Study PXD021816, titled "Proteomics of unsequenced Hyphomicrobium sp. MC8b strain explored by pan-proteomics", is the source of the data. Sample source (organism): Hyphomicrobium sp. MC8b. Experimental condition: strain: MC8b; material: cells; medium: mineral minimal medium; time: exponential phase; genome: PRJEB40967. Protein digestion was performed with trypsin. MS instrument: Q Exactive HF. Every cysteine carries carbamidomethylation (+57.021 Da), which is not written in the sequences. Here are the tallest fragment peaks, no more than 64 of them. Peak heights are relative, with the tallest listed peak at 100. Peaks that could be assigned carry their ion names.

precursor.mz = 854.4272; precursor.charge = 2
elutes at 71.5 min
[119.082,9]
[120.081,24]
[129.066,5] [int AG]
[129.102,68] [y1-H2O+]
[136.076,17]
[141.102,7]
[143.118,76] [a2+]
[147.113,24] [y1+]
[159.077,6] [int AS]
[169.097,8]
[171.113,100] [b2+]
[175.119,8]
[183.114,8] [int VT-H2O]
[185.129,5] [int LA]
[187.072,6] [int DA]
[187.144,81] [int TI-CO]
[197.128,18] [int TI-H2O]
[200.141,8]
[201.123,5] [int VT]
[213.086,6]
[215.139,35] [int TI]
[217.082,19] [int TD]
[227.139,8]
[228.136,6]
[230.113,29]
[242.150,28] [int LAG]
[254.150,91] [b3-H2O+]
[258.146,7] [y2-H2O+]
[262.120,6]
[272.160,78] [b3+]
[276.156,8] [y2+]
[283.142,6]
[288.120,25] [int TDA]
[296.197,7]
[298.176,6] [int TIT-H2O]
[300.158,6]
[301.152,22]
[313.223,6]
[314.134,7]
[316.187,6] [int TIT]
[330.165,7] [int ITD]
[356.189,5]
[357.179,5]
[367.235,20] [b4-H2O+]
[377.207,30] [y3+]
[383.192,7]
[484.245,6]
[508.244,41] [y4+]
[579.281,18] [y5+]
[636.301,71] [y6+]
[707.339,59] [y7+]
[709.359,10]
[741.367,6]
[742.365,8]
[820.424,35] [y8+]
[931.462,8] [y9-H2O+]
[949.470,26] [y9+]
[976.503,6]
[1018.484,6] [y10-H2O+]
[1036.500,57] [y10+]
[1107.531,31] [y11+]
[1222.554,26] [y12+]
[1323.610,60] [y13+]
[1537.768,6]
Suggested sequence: AVTITDASELAGAMTEK (secure)
Modified residues: none
Elemental formula: C71H122N18O28S
Monoisotopic mass: 1706.8397 Da
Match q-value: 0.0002
Neutral mass: 1706.840 Da
Stretches of unproven order: A1-V2